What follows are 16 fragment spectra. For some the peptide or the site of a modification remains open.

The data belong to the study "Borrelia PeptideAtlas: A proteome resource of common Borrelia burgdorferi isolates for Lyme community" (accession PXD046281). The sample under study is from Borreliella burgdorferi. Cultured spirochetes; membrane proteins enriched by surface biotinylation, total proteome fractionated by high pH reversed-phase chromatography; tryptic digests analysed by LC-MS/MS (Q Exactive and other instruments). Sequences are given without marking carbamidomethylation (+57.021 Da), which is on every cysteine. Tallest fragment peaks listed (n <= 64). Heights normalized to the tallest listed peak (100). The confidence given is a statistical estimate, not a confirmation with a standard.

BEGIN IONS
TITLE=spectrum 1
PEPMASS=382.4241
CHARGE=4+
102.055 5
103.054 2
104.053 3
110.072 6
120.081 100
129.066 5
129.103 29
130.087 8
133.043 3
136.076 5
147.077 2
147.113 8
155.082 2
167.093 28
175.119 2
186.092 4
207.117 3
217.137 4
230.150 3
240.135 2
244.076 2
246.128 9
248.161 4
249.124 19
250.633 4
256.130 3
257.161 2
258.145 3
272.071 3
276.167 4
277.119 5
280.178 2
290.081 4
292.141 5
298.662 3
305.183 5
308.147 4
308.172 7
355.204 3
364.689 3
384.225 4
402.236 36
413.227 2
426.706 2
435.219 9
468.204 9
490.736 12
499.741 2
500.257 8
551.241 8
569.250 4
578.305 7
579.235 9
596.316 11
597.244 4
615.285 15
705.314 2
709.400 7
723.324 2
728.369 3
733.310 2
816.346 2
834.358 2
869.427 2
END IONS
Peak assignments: no assignments
Best match: unknown

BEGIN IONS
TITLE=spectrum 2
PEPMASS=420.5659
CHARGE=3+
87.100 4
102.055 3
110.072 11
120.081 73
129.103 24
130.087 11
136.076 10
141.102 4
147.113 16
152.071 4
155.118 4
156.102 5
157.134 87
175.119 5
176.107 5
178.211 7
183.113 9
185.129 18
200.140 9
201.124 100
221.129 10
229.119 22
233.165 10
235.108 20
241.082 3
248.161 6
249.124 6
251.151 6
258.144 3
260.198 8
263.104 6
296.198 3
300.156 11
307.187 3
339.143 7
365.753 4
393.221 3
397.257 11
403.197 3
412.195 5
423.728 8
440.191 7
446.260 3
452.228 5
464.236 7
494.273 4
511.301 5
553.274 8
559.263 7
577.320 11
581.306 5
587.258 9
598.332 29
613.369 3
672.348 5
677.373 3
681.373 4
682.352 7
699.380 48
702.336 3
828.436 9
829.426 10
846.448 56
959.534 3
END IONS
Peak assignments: no assignments
Best match: unassigned

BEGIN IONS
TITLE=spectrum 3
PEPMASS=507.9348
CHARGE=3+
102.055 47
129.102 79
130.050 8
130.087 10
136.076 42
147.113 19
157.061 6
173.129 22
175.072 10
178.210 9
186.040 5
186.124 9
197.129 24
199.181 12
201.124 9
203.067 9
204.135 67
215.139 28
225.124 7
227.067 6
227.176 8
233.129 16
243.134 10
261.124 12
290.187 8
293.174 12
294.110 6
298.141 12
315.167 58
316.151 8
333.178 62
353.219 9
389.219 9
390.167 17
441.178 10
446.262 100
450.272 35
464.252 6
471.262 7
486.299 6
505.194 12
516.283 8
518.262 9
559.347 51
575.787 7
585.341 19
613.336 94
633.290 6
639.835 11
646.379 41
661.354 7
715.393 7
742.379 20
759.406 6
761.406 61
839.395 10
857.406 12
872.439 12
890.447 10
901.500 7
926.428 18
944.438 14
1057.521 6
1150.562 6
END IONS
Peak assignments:
ion	m/z
y1 +K	147.113
y2 +G	204.135
y3 +E	333.178
y4 +I	446.262
y5 +L	559.347
y6 +S	646.379
y7 +N[Deamidated]	761.406
y8 +E	890.447
y10 +PY	1150.562
y10^2	575.787
y11^2 +K	639.835
b2 +EL	243.134
y1-H2O	129.102
y1-NH3	130.087
y2-H2O	186.124
y3-H2O	315.167
y3-NH3	316.151
y8-H2O	872.439
b2-H2O	225.124
b3-H2O	353.219
b4-H2O	450.272
b5-H2O	613.336
b6-H2O	742.379
b7-H2O	857.406
b8-H2O	944.438
b9-H2O	1057.521
a1	102.055
a2	215.139
internal-SL-CO	173.129
internal-N[Deamidated]S-CO	175.072
internal-LI-CO	199.181
internal-SL	201.124
internal-N[Deamidated]S	203.067
internal-LI	227.176
internal-PY-CO	233.129
internal-PY	261.124
internal-KPY	389.219
internal-PYE	390.167
internal-PYEN[Deamidated]	505.194
internal-KPYE	518.262
imm Y	136.076
Best match: ELKPYEN[Deamidated]SLIEGK isolated at M+1, very high
Modifications: deamidation on N7 | Backbone bonds with an ion: 10 of 12 | Residues whose order the peaks leave open: E1-L2, P4-Y5

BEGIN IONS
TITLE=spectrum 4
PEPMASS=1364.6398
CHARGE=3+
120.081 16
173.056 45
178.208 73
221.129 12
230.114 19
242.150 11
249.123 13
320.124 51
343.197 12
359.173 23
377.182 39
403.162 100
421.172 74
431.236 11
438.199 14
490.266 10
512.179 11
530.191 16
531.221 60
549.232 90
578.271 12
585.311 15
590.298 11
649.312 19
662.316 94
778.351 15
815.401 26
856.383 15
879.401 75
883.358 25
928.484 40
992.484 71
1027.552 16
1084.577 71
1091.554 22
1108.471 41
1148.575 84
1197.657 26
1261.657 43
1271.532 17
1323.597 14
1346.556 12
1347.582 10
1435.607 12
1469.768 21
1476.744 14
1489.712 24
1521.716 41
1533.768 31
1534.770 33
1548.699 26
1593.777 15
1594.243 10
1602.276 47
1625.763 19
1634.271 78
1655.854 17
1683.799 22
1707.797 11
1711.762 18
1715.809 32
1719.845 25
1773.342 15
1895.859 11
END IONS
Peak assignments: no assignments
Best match: no reliable match

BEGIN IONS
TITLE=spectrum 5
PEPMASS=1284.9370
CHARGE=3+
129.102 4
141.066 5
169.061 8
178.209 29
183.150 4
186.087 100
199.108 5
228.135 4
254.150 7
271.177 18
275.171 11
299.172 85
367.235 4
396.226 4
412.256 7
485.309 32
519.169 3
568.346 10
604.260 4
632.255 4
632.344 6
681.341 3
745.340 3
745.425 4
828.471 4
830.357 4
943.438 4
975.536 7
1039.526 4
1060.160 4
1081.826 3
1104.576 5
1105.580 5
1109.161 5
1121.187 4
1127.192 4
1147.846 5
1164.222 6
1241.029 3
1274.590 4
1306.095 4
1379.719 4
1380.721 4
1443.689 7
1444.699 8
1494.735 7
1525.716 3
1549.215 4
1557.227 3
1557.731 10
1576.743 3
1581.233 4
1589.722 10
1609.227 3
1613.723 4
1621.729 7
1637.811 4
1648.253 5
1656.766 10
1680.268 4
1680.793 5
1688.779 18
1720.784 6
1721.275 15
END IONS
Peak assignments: no assignments
Best match: unknown

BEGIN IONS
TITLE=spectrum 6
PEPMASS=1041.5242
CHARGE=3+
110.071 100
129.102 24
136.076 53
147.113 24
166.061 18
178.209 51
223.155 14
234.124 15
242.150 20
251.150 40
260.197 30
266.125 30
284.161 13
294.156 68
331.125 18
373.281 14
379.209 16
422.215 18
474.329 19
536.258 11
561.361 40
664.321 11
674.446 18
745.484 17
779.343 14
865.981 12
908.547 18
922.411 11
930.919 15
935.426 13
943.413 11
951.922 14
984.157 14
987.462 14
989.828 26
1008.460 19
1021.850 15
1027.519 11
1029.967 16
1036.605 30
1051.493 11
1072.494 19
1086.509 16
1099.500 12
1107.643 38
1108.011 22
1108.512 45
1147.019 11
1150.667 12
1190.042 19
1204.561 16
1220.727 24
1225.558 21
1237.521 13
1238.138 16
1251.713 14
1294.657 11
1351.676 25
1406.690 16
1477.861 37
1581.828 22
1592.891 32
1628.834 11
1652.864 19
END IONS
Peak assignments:
ion	m/z
y1 +K	147.113
y2 +I	260.197
y3 +L	373.281
y4 +T	474.329
y5 +S	561.361
y6 +I	674.446
y7 +A	745.484
y8 +Y	908.547
y10 +GA	1036.605
y11 +A	1107.643
y12 +L	1220.727
y15 +GSL	1477.861
y16 +N[Deamidated]	1592.891
y25^2	1294.657
y26^2 +N	1351.676
y28^3 +HQ	989.828
b8	935.426
b17^2	951.922
b18^2 +L	1008.460
b20^2 +AG	1072.494
b21^2 +A	1108.011
y1-H2O	129.102
y27-H2O^2	1406.690
b21-NH3^2	1099.500
internal-LAG	242.150
internal-HQ	266.125
imm H	110.071
imm Y	136.076
b21^2 iso1	1108.512
Best match: [Acetyl]-IHQNN[Deamidated]GLDTENNHN[Deamidated]GSLLAGAYAISTLIK, low or [Acetyl]-IHQN[Deamidated]NGLDTENNHN[Deamidated]GSLLAGAYAISTLIK, very low or [Acetyl]-IHQ[Deamidated]NNGLDTENNHN[Deamidated]GSLLAGAYAISTLIK, very low

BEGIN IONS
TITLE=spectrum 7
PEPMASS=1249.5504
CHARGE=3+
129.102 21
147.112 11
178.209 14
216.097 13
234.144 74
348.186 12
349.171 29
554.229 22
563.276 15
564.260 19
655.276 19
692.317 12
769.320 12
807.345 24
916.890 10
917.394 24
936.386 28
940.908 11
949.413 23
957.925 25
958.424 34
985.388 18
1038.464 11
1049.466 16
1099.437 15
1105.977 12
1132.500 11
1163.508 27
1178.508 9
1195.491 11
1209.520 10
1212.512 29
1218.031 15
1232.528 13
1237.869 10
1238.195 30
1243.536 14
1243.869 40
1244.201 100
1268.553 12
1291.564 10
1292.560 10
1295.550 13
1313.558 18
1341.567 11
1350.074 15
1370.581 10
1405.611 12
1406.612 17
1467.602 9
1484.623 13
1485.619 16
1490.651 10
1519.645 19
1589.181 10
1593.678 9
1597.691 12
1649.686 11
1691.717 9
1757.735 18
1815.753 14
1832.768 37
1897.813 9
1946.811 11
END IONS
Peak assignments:
ion	m/z
y1 +K	147.112
y2 +S	234.144
y3 +N	348.186
y5 +SQ	563.276
y6 +E	692.317
y7 +N[Deamidated]	807.345
y8 +E	936.386
y9 +L	1049.466
y10 +N	1163.508
y11 +Q	1291.564
y12 +N	1405.611
y13 +N	1519.645
y16 +PSE	1832.768
y16^2	916.890
y17 +N	1946.811
b2 +NT	216.097
b5 +SNH	554.229
b6 +T	655.276
b7 +N	769.320
b9 +SE	985.388
b10 +N	1099.437
b11 +L	1212.512
b12 +T	1313.558
b13 +G	1370.581
b14 +N	1484.623
b18^2	957.925
b24^2	1292.560
y1-H2O	129.102
y16-NH3	1815.753
y32-NH3^2	1757.735
b11-NH3	1195.491
b12-H2O	1295.550
b14-NH3	1467.602
b18-NH3	1897.813
b18-NH3^2	949.413
b21-NH3^2	1105.977
b31-NH3^2	1691.717
precursor-H2O^3	1243.536
precursor-NH3^3	1243.869
b18^2 iso1	958.424
precursor-NH3^3 iso1	1244.201
y12 iso1	1406.612
b14 iso1	1485.619
Best match: NTSNHTNSENLTGNSTKNPSENNQNLEN[Deamidated]ESQNSK, moderate or NTSNHTNSENLTGNSTKNPSENNQNLENESQN[Deamidated]SK, very low

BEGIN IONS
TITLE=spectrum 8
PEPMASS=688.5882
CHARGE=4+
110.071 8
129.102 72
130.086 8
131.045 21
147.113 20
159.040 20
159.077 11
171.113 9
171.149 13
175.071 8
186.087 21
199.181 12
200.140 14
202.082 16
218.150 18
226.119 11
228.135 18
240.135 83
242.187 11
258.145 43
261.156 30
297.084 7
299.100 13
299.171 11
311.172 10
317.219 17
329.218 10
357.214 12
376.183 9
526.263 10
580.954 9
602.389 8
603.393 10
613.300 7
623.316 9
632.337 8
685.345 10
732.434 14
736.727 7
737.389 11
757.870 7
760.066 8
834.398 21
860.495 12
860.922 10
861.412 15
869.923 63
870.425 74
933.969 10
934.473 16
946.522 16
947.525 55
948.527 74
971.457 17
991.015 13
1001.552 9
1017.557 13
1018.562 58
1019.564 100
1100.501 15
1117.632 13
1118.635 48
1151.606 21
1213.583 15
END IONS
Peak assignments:
ion	m/z
y1 +K	147.113
y2 +N	261.156
y3 +D	376.183
y5 +QK	632.337
y7 +SD	834.398
y8 +H	971.457
y9 +E	1100.501
y10 +L	1213.583
y13^2 +SN[Deamidated]V	757.870
y15^2 +PQ	870.425
y16^2 +K	934.473
y16^3	623.316
y17^2 +L	991.015
y19^3 +NI	736.727
y1-H2O	129.102
y1-NH3	130.086
y15-H2O^2	861.412
internal-ANI	299.171
imm H	110.071
Best match: [Acetyl]-DSNNANILKPQSN[Deamidated]VLEHSDQKDNK, low or [Acetyl]-DSNNANILKPQSNVLEHSDQKDNK isolated at M+1, very low or [Acetyl]-DSN[Deamidated]NANILKPQSNVLEHSDQKDNK, very low or [Acetyl]-DSNN[Deamidated]ANILKPQSNVLEHSDQKDNK, very low

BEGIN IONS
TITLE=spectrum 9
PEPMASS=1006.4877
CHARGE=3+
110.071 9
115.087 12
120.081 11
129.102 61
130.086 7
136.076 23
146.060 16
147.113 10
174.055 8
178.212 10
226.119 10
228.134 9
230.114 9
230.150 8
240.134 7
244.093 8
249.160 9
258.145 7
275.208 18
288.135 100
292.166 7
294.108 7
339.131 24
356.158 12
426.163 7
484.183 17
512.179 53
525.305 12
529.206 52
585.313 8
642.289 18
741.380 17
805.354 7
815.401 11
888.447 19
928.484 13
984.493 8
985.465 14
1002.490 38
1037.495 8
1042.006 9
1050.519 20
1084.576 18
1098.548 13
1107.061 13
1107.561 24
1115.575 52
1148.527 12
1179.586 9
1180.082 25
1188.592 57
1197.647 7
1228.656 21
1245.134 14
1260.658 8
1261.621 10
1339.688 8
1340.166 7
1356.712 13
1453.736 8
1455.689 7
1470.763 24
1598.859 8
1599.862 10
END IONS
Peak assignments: no assignments
Best match: unknown

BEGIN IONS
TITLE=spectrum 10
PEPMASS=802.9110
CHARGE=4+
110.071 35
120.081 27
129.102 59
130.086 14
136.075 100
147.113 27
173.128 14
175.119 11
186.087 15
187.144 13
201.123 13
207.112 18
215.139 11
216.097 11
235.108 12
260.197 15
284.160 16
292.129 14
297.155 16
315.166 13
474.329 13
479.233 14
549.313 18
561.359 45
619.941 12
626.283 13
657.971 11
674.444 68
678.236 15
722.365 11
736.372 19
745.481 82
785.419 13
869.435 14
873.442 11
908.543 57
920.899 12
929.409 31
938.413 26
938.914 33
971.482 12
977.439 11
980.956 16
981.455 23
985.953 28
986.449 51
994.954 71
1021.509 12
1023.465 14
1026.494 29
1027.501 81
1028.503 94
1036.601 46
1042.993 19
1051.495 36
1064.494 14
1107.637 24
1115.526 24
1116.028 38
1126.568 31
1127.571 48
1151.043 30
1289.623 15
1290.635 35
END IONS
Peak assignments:
ion	m/z
y1 +K	147.113
y2 +I	260.197
y3^2 +L	187.144
y4 +T	474.329
y5 +S	561.359
y6 +I	674.444
y7 +A	745.481
y8 +Y	908.543
y10 +GA	1036.601
y11 +A	1107.637
b6	736.372
b9 +GLD	1021.509
b17^2	938.413
b18^2 +L	994.954
b19^2 +L	1051.495
b21^2 +AG	1115.526
b22^2 +A	1151.043
y1-H2O	129.102
y1-NH3	130.086
b17-H2O^2	929.409
b18-H2O^2	985.953
b18-NH3^2	986.449
b19-NH3^2	1042.993
internal-SL-CO	173.128
internal-SL	201.123
internal-AY-CO	207.112
internal-TL	215.139
internal-AY	235.108
internal-GAY	292.129
imm H	110.071
imm Y	136.075
b17^2 iso1	938.914
b21^2 iso1	1116.028
Best match: KIHQNN[Deamidated]GLDTENNHN[Deamidated]GSLLAGAYAISTLIK, low or KIHQNN[Deamidated]GLDTEN[Deamidated]NHNGSLLAGAYAISTLIK, very low or KIHQNN[Deamidated]GLDTENN[Deamidated]HNGSLLAGAYAISTLIK, very low or KIHQN[Deamidated]NGLDTENNHN[Deamidated]GSLLAGAYAISTLIK, very low

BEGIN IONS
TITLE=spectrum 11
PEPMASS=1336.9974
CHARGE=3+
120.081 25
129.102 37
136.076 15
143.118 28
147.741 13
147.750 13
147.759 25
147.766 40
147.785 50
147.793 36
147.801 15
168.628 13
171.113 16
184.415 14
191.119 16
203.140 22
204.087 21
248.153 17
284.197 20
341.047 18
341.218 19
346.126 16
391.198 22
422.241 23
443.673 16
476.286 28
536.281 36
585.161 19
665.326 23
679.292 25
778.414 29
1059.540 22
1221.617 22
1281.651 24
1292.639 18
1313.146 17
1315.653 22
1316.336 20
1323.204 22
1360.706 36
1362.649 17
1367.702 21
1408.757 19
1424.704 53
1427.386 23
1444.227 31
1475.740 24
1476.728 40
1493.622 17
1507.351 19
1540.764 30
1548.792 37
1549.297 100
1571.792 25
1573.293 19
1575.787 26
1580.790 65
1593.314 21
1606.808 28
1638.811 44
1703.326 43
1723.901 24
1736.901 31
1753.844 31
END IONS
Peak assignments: no assignments
Best match: unknown

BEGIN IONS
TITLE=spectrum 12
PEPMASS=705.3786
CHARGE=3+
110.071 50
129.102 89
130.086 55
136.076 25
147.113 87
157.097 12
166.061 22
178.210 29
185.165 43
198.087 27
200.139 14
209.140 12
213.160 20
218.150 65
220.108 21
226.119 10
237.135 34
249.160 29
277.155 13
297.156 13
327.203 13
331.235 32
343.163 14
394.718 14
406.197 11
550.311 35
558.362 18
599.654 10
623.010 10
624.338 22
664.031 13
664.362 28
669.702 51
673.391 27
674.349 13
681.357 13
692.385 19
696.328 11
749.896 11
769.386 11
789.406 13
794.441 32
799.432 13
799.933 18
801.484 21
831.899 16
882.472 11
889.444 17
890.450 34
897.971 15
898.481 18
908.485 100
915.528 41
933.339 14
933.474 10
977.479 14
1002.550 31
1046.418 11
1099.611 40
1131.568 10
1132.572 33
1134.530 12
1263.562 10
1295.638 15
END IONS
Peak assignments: no assignments
Best match: unidentified

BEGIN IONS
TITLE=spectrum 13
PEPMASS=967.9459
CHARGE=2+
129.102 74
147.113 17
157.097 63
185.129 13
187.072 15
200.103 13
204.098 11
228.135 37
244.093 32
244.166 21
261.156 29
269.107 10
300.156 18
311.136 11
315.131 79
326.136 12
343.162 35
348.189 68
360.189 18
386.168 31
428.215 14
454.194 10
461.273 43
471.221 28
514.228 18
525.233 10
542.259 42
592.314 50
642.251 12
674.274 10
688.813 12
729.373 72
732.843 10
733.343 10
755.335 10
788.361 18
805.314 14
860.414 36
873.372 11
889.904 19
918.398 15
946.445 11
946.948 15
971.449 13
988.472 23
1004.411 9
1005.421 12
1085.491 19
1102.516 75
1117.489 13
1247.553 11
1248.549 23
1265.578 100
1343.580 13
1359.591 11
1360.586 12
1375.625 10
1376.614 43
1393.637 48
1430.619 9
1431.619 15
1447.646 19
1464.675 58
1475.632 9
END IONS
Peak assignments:
ion	m/z
y1 +K	147.113
y2 +N	261.156
y3 +S	348.189
y4 +L	461.273
y5 +M	592.314
y6 +H	729.373
y7 +M	860.414
y8 +Q	988.472
y9 +N	1102.516
y10 +Y	1265.578
y11 +Q	1393.637
y12 +A	1464.675
y12^2	732.843
b11	1343.580
y1-H2O	129.102
y8-NH3	971.449
y9-NH3	1085.491
y10-NH3	1248.549
y11-H2O	1375.625
y11-NH3	1376.614
y11-NH3^2	688.813
y12-NH3	1447.646
y13-H2O^2	788.361
internal-AD	187.072
internal-AQ	200.103
internal-MH	269.107
y12^2 iso1	733.343
Best match: [Acetyl]-IADQ[Deamidated]AQYNQMHMLSNK, moderate or [Acetyl]-IADQAQYNQMHMLSNK isolated at M+1, very low

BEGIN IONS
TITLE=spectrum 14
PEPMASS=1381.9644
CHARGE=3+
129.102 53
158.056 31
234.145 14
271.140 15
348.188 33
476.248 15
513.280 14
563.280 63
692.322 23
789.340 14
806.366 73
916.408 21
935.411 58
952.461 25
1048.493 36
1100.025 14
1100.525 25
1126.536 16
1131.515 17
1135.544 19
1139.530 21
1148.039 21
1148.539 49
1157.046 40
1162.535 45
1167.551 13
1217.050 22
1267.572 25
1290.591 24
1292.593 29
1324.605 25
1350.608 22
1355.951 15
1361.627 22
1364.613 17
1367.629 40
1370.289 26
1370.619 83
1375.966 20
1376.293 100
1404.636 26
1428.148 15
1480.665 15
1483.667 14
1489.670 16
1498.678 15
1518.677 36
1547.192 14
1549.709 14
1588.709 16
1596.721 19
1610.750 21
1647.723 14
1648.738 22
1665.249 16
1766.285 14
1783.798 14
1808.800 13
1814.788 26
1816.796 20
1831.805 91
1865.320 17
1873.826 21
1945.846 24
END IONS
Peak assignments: no assignments
Best match: no confident match

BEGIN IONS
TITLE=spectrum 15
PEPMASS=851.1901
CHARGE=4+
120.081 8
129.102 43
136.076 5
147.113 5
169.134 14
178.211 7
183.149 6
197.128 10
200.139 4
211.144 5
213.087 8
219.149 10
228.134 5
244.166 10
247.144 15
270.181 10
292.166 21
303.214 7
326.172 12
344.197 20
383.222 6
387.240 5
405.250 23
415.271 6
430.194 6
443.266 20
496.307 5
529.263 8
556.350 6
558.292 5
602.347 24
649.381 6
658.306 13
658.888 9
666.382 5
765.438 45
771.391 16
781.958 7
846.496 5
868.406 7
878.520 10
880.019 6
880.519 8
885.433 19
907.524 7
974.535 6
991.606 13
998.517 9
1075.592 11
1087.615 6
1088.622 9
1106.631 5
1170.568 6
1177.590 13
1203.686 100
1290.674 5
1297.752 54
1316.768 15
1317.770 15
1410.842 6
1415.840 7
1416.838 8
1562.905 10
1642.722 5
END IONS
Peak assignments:
ion	m/z
y1 +K	147.113
y2 +R	303.214
y6	765.438
y6^2	383.222
y7 +L	878.520
y8 +I	991.606
y8^2	496.307
y9 +D	1106.631
y10 +P	1203.686
y10^2	602.347
y11 +I	1316.768
y11^2	658.888
y12 +V	1415.840
y13 +F	1562.905
y13^2	781.958
y15^2 +PV	880.019
b4	430.194
b5 +V	529.263
b6 +E	658.306
b7 +I	771.391
b8 +N	885.433
b9 +I	998.517
b11 +GD	1170.568
b15	1642.722
y1-H2O	129.102
y9-H2O	1088.622
b8-NH3	868.406
internal-PV-CO	169.134
internal-IP-CO	183.149
internal-PV	197.128
internal-IN-CO	200.139
internal-IP	211.144
internal-DP	213.087
internal-VF-CO	219.149
internal-IN	228.134
internal-VF	247.144
internal-IPD	326.172
internal-PVF	344.197
internal-PVFV	443.266
internal-PVFVI	556.350
imm F	120.081
y15^2 iso1	880.519
y11 iso1	1317.770
y12 iso1	1416.838
Best match: N[Deamidated]GEKVEINIGDNENDPVFVIPDILPHLDRK isolated at M+1, moderate

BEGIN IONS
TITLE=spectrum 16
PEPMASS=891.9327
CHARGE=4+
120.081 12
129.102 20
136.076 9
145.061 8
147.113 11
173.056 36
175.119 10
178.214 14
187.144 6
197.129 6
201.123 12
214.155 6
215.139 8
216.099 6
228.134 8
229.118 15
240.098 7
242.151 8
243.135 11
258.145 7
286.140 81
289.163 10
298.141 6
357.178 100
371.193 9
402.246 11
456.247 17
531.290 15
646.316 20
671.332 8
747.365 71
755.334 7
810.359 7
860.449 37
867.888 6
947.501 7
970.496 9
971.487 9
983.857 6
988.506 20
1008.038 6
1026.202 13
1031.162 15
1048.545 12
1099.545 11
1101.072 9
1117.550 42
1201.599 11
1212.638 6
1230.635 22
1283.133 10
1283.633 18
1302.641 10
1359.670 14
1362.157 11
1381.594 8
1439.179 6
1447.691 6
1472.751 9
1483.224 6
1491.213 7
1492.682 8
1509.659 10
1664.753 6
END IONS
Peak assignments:
ion	m/z
y1 +R	175.119
y2 +N	289.163
y3 +I	402.246
y4 +E	531.290
y5 +D	646.316
y6 +T	747.365
y7 +L	860.449
y8 +Q	988.506
y9 +E	1117.550
y10 +I	1230.635
y11 +E	1359.670
y12 +I	1472.751
y21^2	1201.599
y22^2 +Y	1283.133
y24^2 +GT	1362.157
y26^2 +GN	1447.691
y27^2 +S	1491.213
y8-H2O	970.496
y8-NH3	971.487
y9-H2O	1099.545
y11-H2O^2	671.332
y26-NH3^2	1439.179
internal-SG	145.061
internal-LT-CO	187.144
internal-LT-H2O	197.129
internal-SI	201.123
internal-IQ-CO	214.155
internal-LT	215.139
internal-QS	216.099
internal-VQ	228.134
internal-IQ	242.151
internal-IE	243.135
internal-GSI	258.145
internal-EIN	357.178
internal-QIE	371.193
imm Y	136.076
y22^2 iso1	1283.633
Best match: [Acetyl]-ELAVQSGNGTYSDADRGSIQIEIEQLTDEINR isolated at M+1, moderate or [Acetyl]-ELAVQ[Deamidated]SGNGTYSDADRGSIQIEIEQLTDEINR, very low or [Acetyl]-ELAVQSGN[Deamidated]GTYSDADRGSIQIEIEQLTDEINR, very low